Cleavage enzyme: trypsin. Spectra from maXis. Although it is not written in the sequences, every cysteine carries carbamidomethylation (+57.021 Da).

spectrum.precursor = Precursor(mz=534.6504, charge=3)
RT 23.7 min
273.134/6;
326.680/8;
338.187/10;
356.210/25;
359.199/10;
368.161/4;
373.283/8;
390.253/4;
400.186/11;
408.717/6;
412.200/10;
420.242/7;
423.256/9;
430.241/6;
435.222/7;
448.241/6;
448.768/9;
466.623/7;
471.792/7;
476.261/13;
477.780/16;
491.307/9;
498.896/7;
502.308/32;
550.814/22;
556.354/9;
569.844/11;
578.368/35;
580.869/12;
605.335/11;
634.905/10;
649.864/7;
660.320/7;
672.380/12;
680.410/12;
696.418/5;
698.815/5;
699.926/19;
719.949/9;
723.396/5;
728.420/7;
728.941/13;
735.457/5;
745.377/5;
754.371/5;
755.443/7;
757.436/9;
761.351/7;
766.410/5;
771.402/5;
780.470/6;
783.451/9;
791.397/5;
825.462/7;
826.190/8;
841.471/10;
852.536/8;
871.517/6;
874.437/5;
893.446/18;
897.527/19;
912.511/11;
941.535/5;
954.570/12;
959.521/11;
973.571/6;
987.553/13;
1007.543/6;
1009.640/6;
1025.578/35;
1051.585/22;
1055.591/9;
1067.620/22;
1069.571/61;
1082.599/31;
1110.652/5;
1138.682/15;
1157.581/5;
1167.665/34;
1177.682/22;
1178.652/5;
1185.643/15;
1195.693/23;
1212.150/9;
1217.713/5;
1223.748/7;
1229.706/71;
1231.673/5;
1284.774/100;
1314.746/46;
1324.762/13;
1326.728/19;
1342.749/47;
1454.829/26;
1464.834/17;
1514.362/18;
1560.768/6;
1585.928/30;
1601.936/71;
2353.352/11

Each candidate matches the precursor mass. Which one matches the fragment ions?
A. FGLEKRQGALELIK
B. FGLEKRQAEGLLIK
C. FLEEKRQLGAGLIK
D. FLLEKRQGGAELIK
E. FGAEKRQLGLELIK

Answer A: FGLEKRQGALELIK.

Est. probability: 99%
Matched peaks: y11 1284.774; prec 1601.936; b12 1342.749; a12 1314.746; y10^2+ 578.368; b10-H2O 1082.599; b10^2+ 550.814; y10-NH3 1138.682; b9 987.553; b12-H2O 1324.762; y10-NH3^2+ 569.844; b7-H2O 841.471; y3 373.283; b13^2+ 728.420; y12^3+ 466.623; b7^2+ 430.241; y8 871.517